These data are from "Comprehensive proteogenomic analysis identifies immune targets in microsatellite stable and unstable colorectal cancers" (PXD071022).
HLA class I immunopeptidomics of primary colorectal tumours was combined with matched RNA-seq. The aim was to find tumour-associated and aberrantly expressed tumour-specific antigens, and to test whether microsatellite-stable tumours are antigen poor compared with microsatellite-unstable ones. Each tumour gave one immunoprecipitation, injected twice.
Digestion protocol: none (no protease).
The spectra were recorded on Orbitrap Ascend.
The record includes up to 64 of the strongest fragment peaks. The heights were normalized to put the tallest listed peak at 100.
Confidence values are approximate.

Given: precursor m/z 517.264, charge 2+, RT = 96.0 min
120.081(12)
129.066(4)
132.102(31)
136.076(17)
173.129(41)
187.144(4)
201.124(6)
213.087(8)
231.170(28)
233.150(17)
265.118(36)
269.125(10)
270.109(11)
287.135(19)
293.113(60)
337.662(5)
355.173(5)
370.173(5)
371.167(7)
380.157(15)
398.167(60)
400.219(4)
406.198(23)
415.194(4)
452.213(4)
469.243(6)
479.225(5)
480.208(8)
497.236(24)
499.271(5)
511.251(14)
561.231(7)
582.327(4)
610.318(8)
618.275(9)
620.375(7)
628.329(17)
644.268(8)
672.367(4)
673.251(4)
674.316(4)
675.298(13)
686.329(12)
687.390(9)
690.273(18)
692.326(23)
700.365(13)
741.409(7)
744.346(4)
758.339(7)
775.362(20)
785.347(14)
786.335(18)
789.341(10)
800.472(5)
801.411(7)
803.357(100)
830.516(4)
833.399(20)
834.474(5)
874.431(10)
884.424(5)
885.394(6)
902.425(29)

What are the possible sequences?
YELPDGQVI
Reliability: high

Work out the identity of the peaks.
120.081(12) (unassigned)
129.066(4) (unassigned)
132.102(31) (y1)
136.076(17) (imm Y)
173.129(41) (unassigned)
187.144(4) (unassigned)
201.124(6) (unassigned)
213.087(8) (int. PD)
231.170(28) (y2)
233.150(17) (unassigned)
265.118(36) (a2)
269.125(10) (unassigned)
270.109(11) (int. PDG)
287.135(19) (unassigned)
293.113(60) (b2)
337.662(5) (unassigned)
355.173(5) (unassigned)
370.173(5) (unassigned)
371.167(7) (unassigned)
380.157(15) (unassigned)
398.167(60) (int. PDGQ)
400.219(4) (unassigned)
406.198(23) (b3)
415.194(4) (unassigned)
452.213(4) (unassigned)
469.243(6) (unassigned)
479.225(5) (unassigned)
480.208(8) (unassigned)
497.236(24) (int. PDGQV)
499.271(5) (unassigned)
511.251(14) (unassigned)
561.231(7) (unassigned)
582.327(4) (unassigned)
610.318(8) (y6-H2O)
618.275(9) (b5)
620.375(7) (unassigned)
628.329(17) (y6)
644.268(8) (unassigned)
672.367(4) (unassigned)
673.251(4) (unassigned)
674.316(4) (unassigned)
675.298(13) (b6)
686.329(12) (unassigned)
687.390(9) (unassigned)
690.273(18) (unassigned)
692.326(23) (unassigned)
700.365(13) (unassigned)
741.409(7) (y7)
744.346(4) (unassigned)
758.339(7) (unassigned)
775.362(20) (a7)
785.347(14) (b7-H2O)
786.335(18) (b7-NH3)
789.341(10) (unassigned)
800.472(5) (unassigned)
801.411(7) (unassigned)
803.357(100) (b7)
830.516(4) (unassigned)
833.399(20) (unassigned)
834.474(5) (unassigned)
874.431(10) (a8)
884.424(5) (unassigned)
885.394(6) (b8-NH3)
902.425(29) (b8)

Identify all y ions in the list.
y1, y2, y6 and y7.